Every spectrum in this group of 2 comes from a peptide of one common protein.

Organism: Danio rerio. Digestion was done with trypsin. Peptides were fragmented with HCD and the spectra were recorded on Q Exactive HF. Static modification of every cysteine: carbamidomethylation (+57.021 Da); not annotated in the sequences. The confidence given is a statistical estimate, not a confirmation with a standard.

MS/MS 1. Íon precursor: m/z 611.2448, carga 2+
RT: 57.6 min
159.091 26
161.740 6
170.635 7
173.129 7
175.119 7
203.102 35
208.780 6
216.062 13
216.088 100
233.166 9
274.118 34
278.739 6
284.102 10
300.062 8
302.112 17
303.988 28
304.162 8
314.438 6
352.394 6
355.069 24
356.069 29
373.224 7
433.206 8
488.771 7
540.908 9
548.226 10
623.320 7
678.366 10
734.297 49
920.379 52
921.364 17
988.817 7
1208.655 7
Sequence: DWWGEDEER, probability 99%
Peak annotations: 175.12 is y1, 304.16 is y2, 433.21 is y3, 548.23 is y4, 734.30 is y6, 920.38 is y7, 302.11 is b2, 284.10 is b2-H2O, 274.12 is a2, 159.09 is Imm-W

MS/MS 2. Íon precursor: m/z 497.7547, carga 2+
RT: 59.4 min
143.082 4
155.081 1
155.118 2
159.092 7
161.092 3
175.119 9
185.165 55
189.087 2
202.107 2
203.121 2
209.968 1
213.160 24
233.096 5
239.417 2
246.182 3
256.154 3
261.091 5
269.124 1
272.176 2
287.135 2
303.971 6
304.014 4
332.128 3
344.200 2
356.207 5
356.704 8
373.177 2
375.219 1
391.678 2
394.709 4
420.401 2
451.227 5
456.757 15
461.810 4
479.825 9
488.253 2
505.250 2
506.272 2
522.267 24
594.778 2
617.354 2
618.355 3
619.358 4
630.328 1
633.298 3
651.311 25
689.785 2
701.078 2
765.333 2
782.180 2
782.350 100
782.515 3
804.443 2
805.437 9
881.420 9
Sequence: LVMEAFER, probability 99%
Peak annotations: 175.12 is y1, 451.23 is y3, 522.27 is y4, 651.31 is y5, 782.35 is y6, 391.68 is y6++, 881.42 is y7, 213.16 is b2, 344.20 is b3, 287.14 is y2-NH3, 633.30 is y5-H2O, 185.17 is a2, 233.10 is internal ME-CO, 261.09 is internal ME, 332.13 is internal MEA

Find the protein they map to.
2-oxoisovalerate dehydrogenase subunit alpha (bckdha, Q4VBU0).

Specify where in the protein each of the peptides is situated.
DWWGEDEER (373-381), LVMEAFER (390-397).

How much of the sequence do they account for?
Sequence coverage: 17/446 residues, 4%.